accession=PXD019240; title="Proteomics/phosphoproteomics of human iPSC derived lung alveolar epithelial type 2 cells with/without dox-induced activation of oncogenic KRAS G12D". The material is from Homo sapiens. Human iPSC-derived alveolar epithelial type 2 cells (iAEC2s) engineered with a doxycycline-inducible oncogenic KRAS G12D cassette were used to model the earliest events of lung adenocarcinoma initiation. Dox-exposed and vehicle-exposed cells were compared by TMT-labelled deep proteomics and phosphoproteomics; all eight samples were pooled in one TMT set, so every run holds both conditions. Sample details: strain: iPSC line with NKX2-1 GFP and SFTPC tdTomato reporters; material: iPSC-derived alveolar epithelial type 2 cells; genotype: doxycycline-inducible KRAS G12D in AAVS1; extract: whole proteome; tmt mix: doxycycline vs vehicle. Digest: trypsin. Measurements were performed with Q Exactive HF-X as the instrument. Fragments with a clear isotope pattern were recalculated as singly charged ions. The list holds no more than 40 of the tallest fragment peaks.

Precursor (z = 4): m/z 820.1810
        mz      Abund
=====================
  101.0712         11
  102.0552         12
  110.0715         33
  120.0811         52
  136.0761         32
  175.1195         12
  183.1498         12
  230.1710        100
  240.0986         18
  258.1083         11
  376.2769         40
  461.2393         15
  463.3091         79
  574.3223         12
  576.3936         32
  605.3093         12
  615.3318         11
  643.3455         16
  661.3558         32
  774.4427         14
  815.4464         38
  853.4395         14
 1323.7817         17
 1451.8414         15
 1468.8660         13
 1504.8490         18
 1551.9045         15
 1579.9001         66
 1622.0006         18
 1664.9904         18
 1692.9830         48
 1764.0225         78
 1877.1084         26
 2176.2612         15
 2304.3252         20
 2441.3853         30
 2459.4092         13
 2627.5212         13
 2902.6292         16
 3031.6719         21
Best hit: [+229.1629]-AC[+57.0215]ISIGNQNFEVK[+229.1629]ADDLEPIMELGR (90%)
PTMs: a TMT 6/10/11-plex tag on the N-terminus, carbamidomethylation on C2 and a TMT 6/10/11-plex tag on K13
Precursor error: +1.8 ppm
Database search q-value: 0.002
Species: Homo sapiens
Order taken from the database: A1-C2, G6-E18, P19-I20, M21-G24
Fragment ions: 101.07 is immonium Q, 102.06 is immonium E, 120.08 is immonium F, 175.12 is y1, 230.17 is intact tag, 461.24 is b2, 574.32 is b3, 605.31 is y5, 643.35 is b4-H2O, 661.36 is b4, 774.44 is b5, 815.45 is y7